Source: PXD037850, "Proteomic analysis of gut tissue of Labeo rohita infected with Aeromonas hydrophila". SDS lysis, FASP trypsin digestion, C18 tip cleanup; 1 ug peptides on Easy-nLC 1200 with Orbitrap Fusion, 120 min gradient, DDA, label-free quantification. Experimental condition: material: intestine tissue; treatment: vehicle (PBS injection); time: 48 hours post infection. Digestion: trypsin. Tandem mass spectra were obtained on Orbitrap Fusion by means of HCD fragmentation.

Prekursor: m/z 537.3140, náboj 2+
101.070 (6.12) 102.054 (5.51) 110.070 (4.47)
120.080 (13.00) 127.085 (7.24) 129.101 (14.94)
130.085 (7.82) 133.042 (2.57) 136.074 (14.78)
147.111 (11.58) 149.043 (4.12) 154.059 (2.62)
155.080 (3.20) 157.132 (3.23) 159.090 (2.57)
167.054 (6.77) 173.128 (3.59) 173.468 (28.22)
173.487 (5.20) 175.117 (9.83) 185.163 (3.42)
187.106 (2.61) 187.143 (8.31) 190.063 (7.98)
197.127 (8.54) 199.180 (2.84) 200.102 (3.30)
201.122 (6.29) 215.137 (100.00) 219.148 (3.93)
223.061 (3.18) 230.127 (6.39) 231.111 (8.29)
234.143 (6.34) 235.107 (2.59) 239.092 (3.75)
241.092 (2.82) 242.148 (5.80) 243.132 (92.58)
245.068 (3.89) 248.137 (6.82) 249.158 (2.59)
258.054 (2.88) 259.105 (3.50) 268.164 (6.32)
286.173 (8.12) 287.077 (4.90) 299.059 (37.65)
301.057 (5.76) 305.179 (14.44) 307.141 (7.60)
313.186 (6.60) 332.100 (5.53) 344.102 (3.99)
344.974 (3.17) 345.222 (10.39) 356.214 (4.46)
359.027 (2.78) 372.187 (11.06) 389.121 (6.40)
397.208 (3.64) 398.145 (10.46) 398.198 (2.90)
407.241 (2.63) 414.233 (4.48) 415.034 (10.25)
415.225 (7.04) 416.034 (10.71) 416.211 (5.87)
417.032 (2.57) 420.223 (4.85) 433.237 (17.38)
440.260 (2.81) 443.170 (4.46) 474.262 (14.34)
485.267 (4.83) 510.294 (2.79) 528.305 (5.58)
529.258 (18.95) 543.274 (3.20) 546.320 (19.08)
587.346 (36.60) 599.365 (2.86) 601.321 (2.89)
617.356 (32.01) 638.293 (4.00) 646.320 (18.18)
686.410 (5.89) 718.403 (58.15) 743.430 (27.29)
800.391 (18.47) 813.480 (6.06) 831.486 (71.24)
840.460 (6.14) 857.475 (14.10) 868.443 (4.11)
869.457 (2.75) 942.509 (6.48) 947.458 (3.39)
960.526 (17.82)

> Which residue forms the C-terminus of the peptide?
That is lysine (K).

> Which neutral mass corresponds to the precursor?
Subtract 1.00728 from the m/z and multiply the result by 2: 1072.613 Da.

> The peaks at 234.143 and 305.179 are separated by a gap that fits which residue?
Gap: 71.036 | Match: alanine (A) | Residue mass: 71.037

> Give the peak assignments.
147.11 [y1] | 234.14 [y2] | 305.18 [y3] | 433.24 [y4] | 546.32 [y5] | 617.36 [y6] | 718.40 [y7] | 831.49 [y8] | 960.53 [y9] | 243.13 [b2] | 356.21 [b3] | 129.10 [y1-H2O] | 130.09 [y1-NH3] | 415.23 [y4-H2O] | 416.21 [y4-NH3] | 813.48 [y8-H2O] | 407.24 [y8-H2O^2] | 942.51 [y9-H2O] | 215.14 [a2] | 200.10 [int. QA] | 242.15 [int. IQ] | 268.16 [int. LTA-H2O] | 286.17 [int. LTA] | 313.19 [int. AIQ] | 414.23 [int. TAIQ] | 101.07 [Q immonium] | 102.05 [E immonium]

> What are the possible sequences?
LELTAIQASK (secure, 99%)
Apparently also in the isolation window: QFGPPELC[Carbamidomethyl]K, 2+, precursor 538.27. Ions: 307.14 [y2] | 420.22 [y3] | 646.32 [y5] | 800.39 [y7] | 947.46 [y8]